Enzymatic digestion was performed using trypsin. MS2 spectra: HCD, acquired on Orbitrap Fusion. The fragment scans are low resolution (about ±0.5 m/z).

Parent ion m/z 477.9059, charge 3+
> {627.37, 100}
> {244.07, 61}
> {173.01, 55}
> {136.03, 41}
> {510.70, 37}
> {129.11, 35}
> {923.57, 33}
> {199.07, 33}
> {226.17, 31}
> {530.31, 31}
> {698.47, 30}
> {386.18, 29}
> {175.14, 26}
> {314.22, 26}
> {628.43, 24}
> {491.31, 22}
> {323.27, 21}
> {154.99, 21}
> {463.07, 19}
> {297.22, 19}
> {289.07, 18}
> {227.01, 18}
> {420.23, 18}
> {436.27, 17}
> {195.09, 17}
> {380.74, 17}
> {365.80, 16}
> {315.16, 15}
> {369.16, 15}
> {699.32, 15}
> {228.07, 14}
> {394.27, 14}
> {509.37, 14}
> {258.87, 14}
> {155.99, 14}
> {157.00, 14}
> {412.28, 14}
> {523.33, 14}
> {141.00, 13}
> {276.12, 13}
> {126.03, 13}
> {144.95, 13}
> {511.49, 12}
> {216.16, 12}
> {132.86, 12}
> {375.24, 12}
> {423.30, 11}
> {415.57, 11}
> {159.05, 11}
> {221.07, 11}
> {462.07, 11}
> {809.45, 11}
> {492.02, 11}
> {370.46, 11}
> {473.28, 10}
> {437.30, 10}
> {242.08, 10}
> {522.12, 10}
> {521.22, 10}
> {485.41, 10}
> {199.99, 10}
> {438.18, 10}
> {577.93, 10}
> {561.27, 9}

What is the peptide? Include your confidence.
DGAAPPPQAPGSPGGR
Match confidence: secure

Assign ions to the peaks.
- y1, 175.14
- y3, 289.07
- y4, 386.18
- y5, 473.28
- y6, 530.31
- y7, 627.37
- y7²⁺, 314.22
- y8, 698.47
- y10, 923.57
- y11²⁺, 510.70
- b2, 173.01
- b3, 244.07
- b5, 412.28
- y4-NH3, 369.16
- y9-NH3, 809.45
- b3-H2O, 226.17
- a3, 216.16
- b9-H2O²⁺ or b5-H2O, 394.27
- y7+i, 628.43
- y8+i, 699.32

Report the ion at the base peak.
Identity of m/z 627.37: y7 - the last 7 residues (PGSPGGR), charge 1+.